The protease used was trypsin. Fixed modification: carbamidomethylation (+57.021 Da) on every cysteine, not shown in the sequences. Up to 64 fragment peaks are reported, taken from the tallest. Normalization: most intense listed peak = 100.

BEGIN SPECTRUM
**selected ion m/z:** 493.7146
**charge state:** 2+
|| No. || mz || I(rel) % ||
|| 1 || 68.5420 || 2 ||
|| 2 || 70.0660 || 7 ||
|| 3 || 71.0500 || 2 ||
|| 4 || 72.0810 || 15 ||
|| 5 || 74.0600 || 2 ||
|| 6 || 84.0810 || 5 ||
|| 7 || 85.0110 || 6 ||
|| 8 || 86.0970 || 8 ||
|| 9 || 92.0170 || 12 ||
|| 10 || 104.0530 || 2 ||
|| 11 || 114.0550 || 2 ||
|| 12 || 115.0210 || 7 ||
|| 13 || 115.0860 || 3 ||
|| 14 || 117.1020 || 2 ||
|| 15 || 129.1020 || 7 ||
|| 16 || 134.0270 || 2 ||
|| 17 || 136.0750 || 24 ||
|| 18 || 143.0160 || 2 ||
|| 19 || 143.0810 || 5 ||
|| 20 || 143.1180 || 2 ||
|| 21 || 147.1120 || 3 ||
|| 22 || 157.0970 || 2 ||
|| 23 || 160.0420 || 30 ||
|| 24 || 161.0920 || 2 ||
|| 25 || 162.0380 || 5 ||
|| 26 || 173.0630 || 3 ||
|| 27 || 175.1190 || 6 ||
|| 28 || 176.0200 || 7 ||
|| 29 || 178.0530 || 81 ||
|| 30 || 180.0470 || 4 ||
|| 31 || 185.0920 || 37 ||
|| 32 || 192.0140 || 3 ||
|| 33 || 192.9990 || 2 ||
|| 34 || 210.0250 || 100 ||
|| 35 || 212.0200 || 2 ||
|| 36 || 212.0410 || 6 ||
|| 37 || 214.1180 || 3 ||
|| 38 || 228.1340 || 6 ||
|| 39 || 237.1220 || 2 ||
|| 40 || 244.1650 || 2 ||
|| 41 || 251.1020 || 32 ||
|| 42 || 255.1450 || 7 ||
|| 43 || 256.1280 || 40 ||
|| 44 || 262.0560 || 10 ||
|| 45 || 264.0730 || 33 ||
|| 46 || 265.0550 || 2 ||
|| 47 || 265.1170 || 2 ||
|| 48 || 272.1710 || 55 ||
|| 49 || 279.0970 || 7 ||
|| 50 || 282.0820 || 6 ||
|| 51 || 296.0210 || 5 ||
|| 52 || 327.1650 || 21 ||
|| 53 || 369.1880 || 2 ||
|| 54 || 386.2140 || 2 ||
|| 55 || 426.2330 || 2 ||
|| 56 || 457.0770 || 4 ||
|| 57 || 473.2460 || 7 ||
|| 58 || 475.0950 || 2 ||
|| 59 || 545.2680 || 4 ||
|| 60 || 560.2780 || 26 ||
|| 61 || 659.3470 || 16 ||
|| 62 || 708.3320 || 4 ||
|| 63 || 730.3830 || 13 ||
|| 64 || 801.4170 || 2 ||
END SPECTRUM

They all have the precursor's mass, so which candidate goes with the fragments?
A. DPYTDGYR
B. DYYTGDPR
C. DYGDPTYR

Answer: B
b and y ions matched in the spectrum: 1 for A, 5 for B and 3 for C.

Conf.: very strong
Marked peaks:
| m/z | ion |
|---|---|
| 175.1190 | y1+ |
| 272.1710 | y2+ |
| 545.2680 | y5+ |
| 708.3320 | y6+ |
| 279.0970 | b2+ |
| 255.1450 | y2-NH3+ |
| 369.1880 | y3-H2O+ |
| 251.1020 | a2+ |
| 70.0660 | immonium P |
| 74.0600 | immonium T |
| 136.0750 | immonium Y |